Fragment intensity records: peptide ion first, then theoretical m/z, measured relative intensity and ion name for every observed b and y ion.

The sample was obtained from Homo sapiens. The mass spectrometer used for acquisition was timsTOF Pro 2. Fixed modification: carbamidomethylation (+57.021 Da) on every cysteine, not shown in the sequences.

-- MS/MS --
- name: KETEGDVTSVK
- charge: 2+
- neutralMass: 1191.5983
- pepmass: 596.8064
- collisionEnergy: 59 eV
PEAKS
246.181[32] [y2],
258.145[38] [b2],
333.213[42] [y3],
359.193[42] [b3],
434.261[100] [y4],
488.235[17] [b4],
533.329[50] [y5],
545.257[21] [b5],
648.356[22] [y6],
660.284[48] [b6],
705.378[51] [y7],
759.352[34] [b7],
834.420[24] [y8],
860.400[26] [b8],
935.468[32] [y9],
947.432[21] [b9],
1046.500[11] [b10],
1064.511[28] [y10]

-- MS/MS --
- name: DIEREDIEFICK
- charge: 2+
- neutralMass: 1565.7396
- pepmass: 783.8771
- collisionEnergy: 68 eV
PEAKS
229.118[12] [b2],
307.143[88] [y2],
358.161[18] [b3],
420.228[26] [y3],
514.262[20] [b4],
567.296[11] [y4],
643.305[36] [b5],
696.339[8] [y5],
758.332[100] [b6],
809.423[1] [y6],
871.416[8] [b7],
924.450[5] [y7],
1000.458[98] [b8],
1053.492[11] [y8],
1147.527[72] [b9],
1260.611[35] [b10],
1338.636[4] [y10],
1420.641[4] [b11]

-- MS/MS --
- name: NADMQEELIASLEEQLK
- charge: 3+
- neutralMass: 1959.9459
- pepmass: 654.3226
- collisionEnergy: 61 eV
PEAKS
260.197[25] [y2],
301.114[71] [b3],
388.255[100] [y3],
432.155[50] [b4],
517.298[37] [y4],
560.213[49] [b5],
646.341[74] [y5],
689.256[37] [b6],
759.425[10] [y6],
818.299[43] [b7],
846.457[28] [y7],
917.494[40] [y8],
931.383[32] [b8],
1030.578[49] [y9],
1044.467[57] [b9],
1143.662[27] [y10]

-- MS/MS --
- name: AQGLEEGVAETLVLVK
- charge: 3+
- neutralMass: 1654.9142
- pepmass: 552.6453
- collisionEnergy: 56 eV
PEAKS
200.103[58] [b2],
246.181[37] [y2],
257.124[100] [b3],
359.265[62] [y3],
370.208[52] [b4],
458.334[62] [y4],
499.251[44] [b5],
571.418[35] [y5],
672.465[98] [y6],
685.315[41] [b7],
784.384[20] [b8],
801.508[36] [y7],
872.545[40] [y8],
971.614[16] [y9],
984.463[28] [b10]

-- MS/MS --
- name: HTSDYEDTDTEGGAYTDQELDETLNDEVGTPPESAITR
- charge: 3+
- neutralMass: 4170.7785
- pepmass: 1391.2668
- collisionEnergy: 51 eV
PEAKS
175.119[28] [y1],
276.167[38] [y2],
435.738[38] [y8^2],
441.173[38] [b4],
460.288[39] [y4],
486.261[40] [y9^2],
547.320[35] [y5],
604.236[22] [b5],
676.362[36] [y6],
686.341[51] [y13^2],
733.279[35] [b6],
773.415[30] [y7],
848.306[13] [b7],
870.468[100] [y8],
949.353[20] [b8],
971.516[34] [y9],
1028.537[40] [y10],
1058.399[16] [b19^2],
1064.380[10] [b9],
1127.605[35] [y11],
1157.556[37] [y21^2],
1165.428[5] [b10],
1256.648[5] [y12],
1294.471[36] [b11],
1351.492[6] [b12],
1371.675[30] [y13],
1401.063[23] [b25^2],
1408.514[19] [b13],
1479.551[19] [b14],
1485.718[24] [y14],
1598.802[26] [y15],
1642.614[25] [b15],
1662.747[30] [y31^2],
1699.850[12] [y16],
1743.662[16] [b16],
1858.689[30] [b17],
1943.919[22] [y18]

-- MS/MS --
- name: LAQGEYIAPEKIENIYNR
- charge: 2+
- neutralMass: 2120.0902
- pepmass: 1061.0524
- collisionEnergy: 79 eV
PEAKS
289.162[100] [y2],
313.187[75] [b3],
452.225[51] [y3],
499.251[70] [b5],
565.309[64] [y4],
662.314[68] [b6],
679.352[60] [y5],
775.398[57] [b7],
808.395[79] [y6],
846.436[71] [b8],
921.479[26] [y7],
1178.616[57] [y9],
1200.626[10] [b11],
1275.669[49] [y10],
1313.710[46] [b12],
1346.706[82] [y11],
1459.790[14] [y12],
1622.854[14] [y13],
1751.896[59] [y14],
1808.918[47] [y15],
1936.976[54] [y16],
1946.986[10] [b17]

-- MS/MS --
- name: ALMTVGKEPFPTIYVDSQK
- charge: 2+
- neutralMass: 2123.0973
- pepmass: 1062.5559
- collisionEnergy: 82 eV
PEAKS
185.128[99] [b2],
362.203[98] [y3],
417.217[58] [b4],
477.230[65] [y4],
516.285[66] [b5],
573.307[57] [b6],
576.299[78] [y5],
701.401[54] [b7],
739.362[100] [y6],
830.444[73] [b8],
852.446[26] [y7],
927.497[54] [b9],
953.494[45] [y8],
1050.547[88] [y9],
1074.565[49] [b10],
1197.615[66] [y10],
1272.666[24] [b12],
1294.668[46] [y11],
1385.750[28] [b13],
1423.710[22] [y12],
1548.813[21] [b14],
1551.805[40] [y13],
1608.827[29] [y14],
1647.881[62] [b15],
1707.895[71] [y15],
1762.908[35] [b16],
1808.943[45] [y16]

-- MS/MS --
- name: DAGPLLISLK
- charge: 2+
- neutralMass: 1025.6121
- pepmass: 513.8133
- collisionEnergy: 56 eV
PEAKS
187.071[40] [b2],
244.093[86] [b3],
260.197[60] [y2],
341.146[29] [b4],
347.229[96] [y3],
460.313[46] [y4],
567.314[41] [b6],
573.397[94] [y5],
686.481[100] [y6],
783.534[43] [y7],
840.555[49] [y8]

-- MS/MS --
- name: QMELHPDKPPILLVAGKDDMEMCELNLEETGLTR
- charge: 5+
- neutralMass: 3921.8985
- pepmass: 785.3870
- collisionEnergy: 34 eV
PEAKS
175.119[100] [y1],
260.106[59] [b2],
389.149[41] [b3],
389.251[28] [y3],
446.272[89] [y4],
490.237[25] [b8^2],
502.233[52] [b4],
547.320[42] [y5],
587.290[22] [b10^2],
639.292[23] [b5],
643.832[74] [b11^2],
676.362[8] [y6],
700.374[23] [b12^2],
805.405[47] [y7],
851.372[41] [b7],
918.489[81] [y8],
1032.532[28] [y9],
1274.659[33] [y11],
1399.740[26] [b12],
1512.824[21] [b13],
1536.774[34] [y27^2],
1559.758[23] [b27^2],
1611.893[49] [b14]

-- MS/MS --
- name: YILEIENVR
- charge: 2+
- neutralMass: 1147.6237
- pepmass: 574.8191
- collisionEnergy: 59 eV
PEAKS
277.155[35] [b2],
517.273[22] [y4],
630.357[40] [y5],
632.365[46] [b5],
759.400[100] [y6],
872.484[84] [y7],
985.568[47] [y8]

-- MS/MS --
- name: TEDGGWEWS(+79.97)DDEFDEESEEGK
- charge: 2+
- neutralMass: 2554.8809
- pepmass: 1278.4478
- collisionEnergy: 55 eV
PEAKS
147.113[100] [y1],
204.134[53] [y2],
333.177[82] [y3],
346.124[45] [b3],
403.146[80] [b4],
460.167[57] [b5],
462.219[10] [y4],
549.251[72] [y5],
646.247[74] [b6],
678.294[45] [y6],
775.289[76] [b7],
807.337[63] [y7],
922.364[53] [y8],
961.369[56] [b8],
1069.432[23] [y9],
1128.367[10] [b9],
1198.475[44] [y10],
1313.502[33] [y11],
1428.529[52] [y12],
1595.527[54] [y13]